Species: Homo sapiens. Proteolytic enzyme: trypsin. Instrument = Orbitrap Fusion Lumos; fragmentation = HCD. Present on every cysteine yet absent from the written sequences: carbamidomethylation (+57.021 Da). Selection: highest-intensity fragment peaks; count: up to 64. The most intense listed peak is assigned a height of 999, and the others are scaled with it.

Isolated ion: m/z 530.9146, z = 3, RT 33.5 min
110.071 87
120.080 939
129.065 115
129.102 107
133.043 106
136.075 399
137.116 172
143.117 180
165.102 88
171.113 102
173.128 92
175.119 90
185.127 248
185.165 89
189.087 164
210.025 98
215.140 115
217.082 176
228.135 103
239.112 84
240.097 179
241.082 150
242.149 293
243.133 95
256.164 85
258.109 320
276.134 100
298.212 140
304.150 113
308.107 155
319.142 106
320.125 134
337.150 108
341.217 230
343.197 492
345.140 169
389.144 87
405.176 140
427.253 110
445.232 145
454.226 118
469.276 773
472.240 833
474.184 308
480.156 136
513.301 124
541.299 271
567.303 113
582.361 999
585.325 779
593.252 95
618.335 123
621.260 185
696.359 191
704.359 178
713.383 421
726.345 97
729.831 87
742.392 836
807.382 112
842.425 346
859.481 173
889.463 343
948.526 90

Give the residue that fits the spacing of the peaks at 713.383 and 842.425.
Measured gap 129.042 versus residue mass 129.043: a match to glutamate (E).

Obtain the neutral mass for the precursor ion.
Using (m/z − 1.00728) × 3, the mass is 1589.722 Da.

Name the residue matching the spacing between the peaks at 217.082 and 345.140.
The residue matching the gap of 128.058 is glutamine (Q), residue mass 128.059.

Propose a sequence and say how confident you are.
SEQEFQEQLESAR(+10.01)
Estimated probability: 99%

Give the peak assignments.
mz,ion
120.080,immonium F
185.127,y1
189.087,a2
217.082,b2
256.164,y2
343.197,y3
345.140,b3
405.176,internal QEF
454.226,y4-H2O
472.240,y4
474.184,b4
585.325,y5
696.359,y6-NH3
713.383,y6
842.425,y7

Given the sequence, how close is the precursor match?
The m/z should be 530.9138 in theory, so the error is +1.4 ppm.

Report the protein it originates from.
Methylcrotonoyl-CoA carboxylase subunit alpha, mitochondrial (MCCC1, Q96RQ3), residues 220 to 232.

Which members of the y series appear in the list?
y1, y2, y3, y4, y5, y6 and y7.

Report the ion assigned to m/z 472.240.
That's y4 at m/z 472.240, in other words the last 4 residues (ESAR), charge 1+.